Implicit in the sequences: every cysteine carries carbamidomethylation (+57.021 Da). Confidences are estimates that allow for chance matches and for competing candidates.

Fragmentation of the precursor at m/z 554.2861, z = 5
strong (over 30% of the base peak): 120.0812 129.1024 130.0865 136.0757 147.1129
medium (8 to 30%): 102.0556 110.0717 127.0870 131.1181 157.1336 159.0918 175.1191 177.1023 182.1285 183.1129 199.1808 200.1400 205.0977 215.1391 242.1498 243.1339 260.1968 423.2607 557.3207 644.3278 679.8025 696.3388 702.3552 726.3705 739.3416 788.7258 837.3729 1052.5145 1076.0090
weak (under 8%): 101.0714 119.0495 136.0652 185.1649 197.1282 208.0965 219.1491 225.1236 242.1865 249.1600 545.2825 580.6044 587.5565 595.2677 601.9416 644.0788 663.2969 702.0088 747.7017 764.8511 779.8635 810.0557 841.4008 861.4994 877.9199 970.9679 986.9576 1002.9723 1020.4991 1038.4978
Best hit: IQVWHEEHRGM(ox)LREDAVLEYLK
Estimated probability: 90%
Modified residues: oxidation on M11; Elemental formula: C123H191N35O36S; Monoisotopic mass: 2766.3912 Da; Mass error: +1.1 ppm; Organism: Homo sapiens; Measured neutral mass: 2766.394 Da; Residues whose order the peaks leave open: I1-Q2, V3-W4, H5-E19
Matched peaks:
* 147.1129 = y1
* 260.1968 = y2
* 423.2607 = y3
* 747.7017 = y18+++
* 242.1498 = b2
* 129.1024 = y1-H2O
* 130.0865 = y1-NH3
* 242.1865 = y2-H2O
* 225.1236 = b2-NH3
* 101.0714 = imm(Q)
* 102.0556 = imm(E)
* 110.0717 = imm(H)
* 136.0757 = imm(Y)
* 159.0918 = imm(W)

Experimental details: The origin of the sample is Homo sapiens. The sample: material: peripheral blood mononuclear cells; treatment: inflammatory stimulation; extract: cytoplasmic protein fraction; method: Q Exactive, shotgun LC-MS/MS. Protein cleavage by trypsin. Precursors were fragmented using HCD.